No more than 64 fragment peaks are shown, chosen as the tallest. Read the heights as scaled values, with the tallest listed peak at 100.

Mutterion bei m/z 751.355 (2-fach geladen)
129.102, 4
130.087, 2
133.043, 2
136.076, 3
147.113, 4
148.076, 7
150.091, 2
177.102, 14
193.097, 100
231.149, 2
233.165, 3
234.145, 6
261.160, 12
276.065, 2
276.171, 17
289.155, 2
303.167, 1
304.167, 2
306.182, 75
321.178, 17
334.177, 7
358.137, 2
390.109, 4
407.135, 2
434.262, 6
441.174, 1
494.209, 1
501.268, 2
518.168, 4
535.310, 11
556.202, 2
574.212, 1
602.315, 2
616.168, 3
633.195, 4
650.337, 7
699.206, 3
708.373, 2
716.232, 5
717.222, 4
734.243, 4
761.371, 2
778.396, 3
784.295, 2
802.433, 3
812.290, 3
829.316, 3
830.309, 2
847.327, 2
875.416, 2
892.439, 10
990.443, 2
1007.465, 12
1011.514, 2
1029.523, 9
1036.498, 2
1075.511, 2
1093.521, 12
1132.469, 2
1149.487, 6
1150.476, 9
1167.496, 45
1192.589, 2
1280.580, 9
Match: unidentified

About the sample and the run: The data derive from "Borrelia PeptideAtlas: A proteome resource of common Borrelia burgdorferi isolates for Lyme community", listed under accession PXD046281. Organism(s): Borreliella burgdorferi. The sample: run type: fraction series; strain: B31-5A4; extract: total proteome, high pH reversed-phase fractionation; fraction: fraction 8.